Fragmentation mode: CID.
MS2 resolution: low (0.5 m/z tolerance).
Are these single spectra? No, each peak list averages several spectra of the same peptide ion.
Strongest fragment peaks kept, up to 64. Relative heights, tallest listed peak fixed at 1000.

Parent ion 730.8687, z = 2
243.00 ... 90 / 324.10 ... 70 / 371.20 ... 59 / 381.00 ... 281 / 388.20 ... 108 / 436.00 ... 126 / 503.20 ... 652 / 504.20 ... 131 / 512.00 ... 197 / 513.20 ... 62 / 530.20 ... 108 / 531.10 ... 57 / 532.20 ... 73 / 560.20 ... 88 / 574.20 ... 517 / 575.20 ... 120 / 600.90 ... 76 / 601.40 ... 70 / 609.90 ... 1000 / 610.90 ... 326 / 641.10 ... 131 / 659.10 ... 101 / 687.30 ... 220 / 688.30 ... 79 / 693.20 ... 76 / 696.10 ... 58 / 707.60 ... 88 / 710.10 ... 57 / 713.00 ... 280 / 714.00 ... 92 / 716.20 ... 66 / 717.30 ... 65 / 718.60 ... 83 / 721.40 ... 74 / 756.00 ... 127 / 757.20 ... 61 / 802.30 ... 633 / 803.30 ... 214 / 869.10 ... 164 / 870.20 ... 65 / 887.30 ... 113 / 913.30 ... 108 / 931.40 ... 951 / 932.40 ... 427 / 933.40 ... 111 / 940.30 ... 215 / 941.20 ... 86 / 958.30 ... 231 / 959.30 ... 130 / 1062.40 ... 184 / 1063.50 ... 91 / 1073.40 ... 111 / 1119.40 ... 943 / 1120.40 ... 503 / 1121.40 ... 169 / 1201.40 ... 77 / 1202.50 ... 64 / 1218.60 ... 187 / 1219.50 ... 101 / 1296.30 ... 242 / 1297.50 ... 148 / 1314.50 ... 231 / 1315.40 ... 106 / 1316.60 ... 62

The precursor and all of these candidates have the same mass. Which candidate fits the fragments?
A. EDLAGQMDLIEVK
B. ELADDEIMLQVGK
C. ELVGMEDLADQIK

C, that is, ELVGMEDLADQIK. Matched b and y ions stand at 3 for A, 5 for B and 20 for C.

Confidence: 0.99
Fragment assignments:
243.00,b2
324.10,b3-H2O
388.20,y3
503.20,y4
504.20,y4 M+1
530.20,b5
532.20,y9++
560.20,y10++
574.20,y5
575.20,y5 M+1
609.90,y11++
641.10,b6-H2O
659.10,b6
687.30,y6
688.30,y6 M+1
802.30,y7
803.30,y7 M+1
887.30,b8
931.40,y8
932.40,y8 M+1
940.30,b9-H2O
941.20,b9-H2O M+1
958.30,b9
959.30,b9 M+1
1062.40,y9
1063.50,y9 M+1
1073.40,b10
1119.40,y10
1120.40,y10 M+1
1201.40,b11
1202.50,b11 M+1
1218.60,y11
1219.50,y11 M+1
1314.50,b12
1315.40,b12 M+1